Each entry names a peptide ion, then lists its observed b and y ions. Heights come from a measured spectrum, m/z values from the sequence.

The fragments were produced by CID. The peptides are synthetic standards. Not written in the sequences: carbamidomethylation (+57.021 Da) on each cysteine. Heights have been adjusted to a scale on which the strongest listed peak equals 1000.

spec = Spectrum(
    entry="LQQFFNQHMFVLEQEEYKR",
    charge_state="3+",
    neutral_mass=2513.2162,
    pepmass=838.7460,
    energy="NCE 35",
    ions=[(242.150, 43, "b2"), (370.208, 87, "b3"), (466.277, 43, "y3"), (517.277, 43, "b4"), (547.777, 22, "y8^2"), (595.320, 43, "y4"), (597.312, 22, "y9^2"), (661.311, 22, "b10^2"), (664.345, 22, "b5"), (670.846, 22, "y10^2"), (724.362, 43, "y5"), (736.366, 43, "y11^2"), (767.387, 22, "b12^2"), (778.388, 22, "b6"), (804.896, 43, "y12^2"), (852.421, 43, "y6"), (868.925, 65, "y13^2"), (925.946, 348, "y14^2"), (981.464, 65, "y7"), (999.481, 652, "y15^2"), (1043.506, 22, "b8"), (1073.015, 1000, "y16^2"), (1094.548, 87, "y8"), (1193.616, 65, "y9"), (1340.684, 22, "y10")]
)

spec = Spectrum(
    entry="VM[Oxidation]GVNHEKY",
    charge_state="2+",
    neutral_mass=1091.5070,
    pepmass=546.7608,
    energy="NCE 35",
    ions=[(182.081, 30, "y1"), (247.111, 180, "b2"), (304.133, 60, "b3"), (310.176, 130, "y2"), (392.176, 50, "b7^2"), (395.198, 20, "y6^2"), (403.201, 70, "b4"), (423.709, 60, "y7^2"), (439.219, 150, "y3"), (456.224, 1000, "b8^2"), (497.227, 440, "y8^2"), (517.244, 50, "b5"), (576.278, 100, "y4"), (654.303, 170, "b6"), (690.321, 200, "y5"), (783.345, 290, "b7"), (789.389, 40, "y6"), (846.410, 890, "y7"), (911.440, 50, "b8"), (993.446, 40, "y8")]
)

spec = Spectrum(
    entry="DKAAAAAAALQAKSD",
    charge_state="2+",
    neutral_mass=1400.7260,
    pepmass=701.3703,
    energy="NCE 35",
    ions=[(244.129, 114, "b2"), (300.161, 68, "b7^2"), (315.166, 91, "b3"), (349.172, 114, "y3"), (371.198, 45, "b9^2"), (386.203, 205, "b4"), (420.209, 295, "y4"), (427.740, 91, "b10^2"), (457.241, 273, "b5"), (508.772, 68, "y11^2"), (528.278, 432, "b6"), (548.267, 273, "y5"), (591.336, 318, "b13^2"), (599.315, 705, "b7"), (634.852, 977, "b14^2"), (643.857, 955, "y14^2"), (661.352, 636, "y6"), (670.352, 1000, "b8"), (732.389, 386, "y7"), (741.389, 432, "b9"), (803.426, 545, "y8"), (854.473, 432, "b10"), (874.463, 523, "y9"), (945.500, 659, "y10"), (982.532, 545, "b11"), (1016.537, 273, "y11"), (1053.569, 773, "b12"), (1087.574, 432, "y12"), (1158.611, 318, "y13"), (1181.664, 91, "b13")]
)

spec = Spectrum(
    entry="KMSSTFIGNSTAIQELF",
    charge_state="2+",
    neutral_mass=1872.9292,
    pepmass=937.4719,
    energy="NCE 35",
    ions=[(279.170, 10, "y2"), (408.213, 40, "y3"), (483.739, 20, "b9^2"), (527.255, 50, "b10^2"), (535.254, 50, "b5"), (536.271, 180, "y4"), (577.779, 20, "b11^2"), (613.298, 30, "b12^2"), (649.356, 90, "y5"), (669.840, 70, "b13^2"), (682.323, 190, "b6"), (720.393, 60, "y6"), (733.869, 80, "b14^2"), (795.407, 490, "b7"), (798.390, 710, "b15^2"), (821.440, 90, "y7"), (852.428, 190, "b8"), (854.932, 1000, "b16^2"), (908.472, 140, "y8"), (966.471, 130, "b9"), (1022.515, 50, "y9"), (1053.503, 100, "b10"), (1079.537, 250, "y10"), (1154.551, 150, "b11"), (1192.621, 150, "y11"), (1225.588, 250, "b12"), (1338.672, 650, "b13"), (1339.689, 330, "y12"), (1440.737, 30, "y13"), (1466.731, 240, "b14"), (1527.769, 10, "y14"), (1595.773, 60, "b15"), (1614.801, 30, "y15")]
)

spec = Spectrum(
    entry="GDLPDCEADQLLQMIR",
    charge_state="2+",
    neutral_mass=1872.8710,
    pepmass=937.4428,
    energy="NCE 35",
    ions=[(288.203, 20, "y2"), (419.243, 160, "y3"), (547.302, 290, "y4"), (658.250, 20, "b6"), (660.386, 190, "y5"), (746.350, 10, "y12^2"), (773.470, 110, "y6"), (787.293, 60, "b7"), (794.877, 1000, "y13^2"), (851.419, 240, "y14^2"), (858.330, 50, "b8"), (901.529, 110, "y7"), (908.932, 20, "y15^2"), (973.357, 60, "b9"), (1016.556, 110, "y8"), (1087.593, 110, "y9"), (1101.415, 50, "b10"), (1214.499, 90, "b11"), (1216.635, 60, "y10"), (1327.583, 150, "b12"), (1376.666, 40, "y11"), (1455.642, 130, "b13"), (1491.693, 20, "y12"), (1586.682, 30, "b14"), (1588.746, 40, "y13"), (1699.767, 120, "b15"), (1701.830, 40, "y14")]
)